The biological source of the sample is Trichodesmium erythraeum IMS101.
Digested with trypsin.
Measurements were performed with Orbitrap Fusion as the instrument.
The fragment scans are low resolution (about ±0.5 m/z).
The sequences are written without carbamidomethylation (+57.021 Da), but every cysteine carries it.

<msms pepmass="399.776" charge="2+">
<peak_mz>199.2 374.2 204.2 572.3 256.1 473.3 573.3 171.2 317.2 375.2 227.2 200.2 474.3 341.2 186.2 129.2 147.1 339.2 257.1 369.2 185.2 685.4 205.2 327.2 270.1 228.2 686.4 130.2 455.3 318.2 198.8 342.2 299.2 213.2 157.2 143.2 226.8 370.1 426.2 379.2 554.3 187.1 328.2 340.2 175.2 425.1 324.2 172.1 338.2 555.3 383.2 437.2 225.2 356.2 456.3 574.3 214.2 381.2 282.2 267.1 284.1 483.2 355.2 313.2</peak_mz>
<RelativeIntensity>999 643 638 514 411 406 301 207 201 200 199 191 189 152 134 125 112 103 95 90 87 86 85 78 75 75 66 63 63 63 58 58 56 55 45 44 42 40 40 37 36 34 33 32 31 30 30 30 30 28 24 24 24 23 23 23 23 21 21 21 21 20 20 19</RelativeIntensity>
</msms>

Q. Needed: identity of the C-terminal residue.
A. Lysine, symbol K.

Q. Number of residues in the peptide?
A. Its length is 8 residues.

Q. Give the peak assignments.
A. 129.2: y1-H2O | 147.1: y1 | 186.2: y2-H2O | 199.2: a2 | 204.2: y2 | 227.2: b2 | 299.2: y3-H2O | 317.2: y3 | 356.2: y4-H2O | 374.2: y4 | 375.2: y4 M+1 | 473.3: y5 | 572.3: y6 | 685.4: y7

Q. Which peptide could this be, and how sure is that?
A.
1) IIVVGLGK - probable, 95%